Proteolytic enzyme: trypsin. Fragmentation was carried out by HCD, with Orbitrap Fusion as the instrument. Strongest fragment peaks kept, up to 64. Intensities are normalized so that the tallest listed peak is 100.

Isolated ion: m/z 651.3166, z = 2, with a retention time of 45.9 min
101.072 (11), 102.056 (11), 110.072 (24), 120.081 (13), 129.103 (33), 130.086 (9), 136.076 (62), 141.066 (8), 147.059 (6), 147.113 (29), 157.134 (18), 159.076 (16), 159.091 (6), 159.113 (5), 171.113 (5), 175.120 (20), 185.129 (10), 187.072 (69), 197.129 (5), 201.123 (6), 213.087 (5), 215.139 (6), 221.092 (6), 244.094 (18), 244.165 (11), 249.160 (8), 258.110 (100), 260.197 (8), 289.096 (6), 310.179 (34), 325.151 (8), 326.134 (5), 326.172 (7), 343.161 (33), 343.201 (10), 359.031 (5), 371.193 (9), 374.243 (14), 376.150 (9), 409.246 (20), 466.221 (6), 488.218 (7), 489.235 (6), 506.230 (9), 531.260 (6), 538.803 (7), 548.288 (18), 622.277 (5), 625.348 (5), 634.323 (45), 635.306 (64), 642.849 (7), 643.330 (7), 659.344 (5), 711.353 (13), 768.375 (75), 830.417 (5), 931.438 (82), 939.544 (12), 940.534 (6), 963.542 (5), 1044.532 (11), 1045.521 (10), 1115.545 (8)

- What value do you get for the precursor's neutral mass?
  1300.619 Da, which is the difference m/z − 1.00728 multiplied by 2.

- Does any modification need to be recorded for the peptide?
  Yes, the peptide bears propionamide on C8.

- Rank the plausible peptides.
  - GEALYGYC[Propionamide]NLK (90%)

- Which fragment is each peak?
  147.11 y1
260.20 y2
374.24 y3
548.29 y4
711.35 y5
768.38 y6
931.44 y7
466.22 y7++
1044.53 y8
187.07 b2
258.11 b3
371.19 b4
129.10 y1-H2O
130.09 y1-NH3
531.26 y4-NH3
159.08 a2
343.20 a4
157.13 internal AL-CO
185.13 internal AL
221.09 internal YG
289.10 internal C[Propionamide]N
102.06 imm. E
136.08 imm. Y

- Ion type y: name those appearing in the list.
  y1, y2, y3, y4, y5, y6, y7 and y8.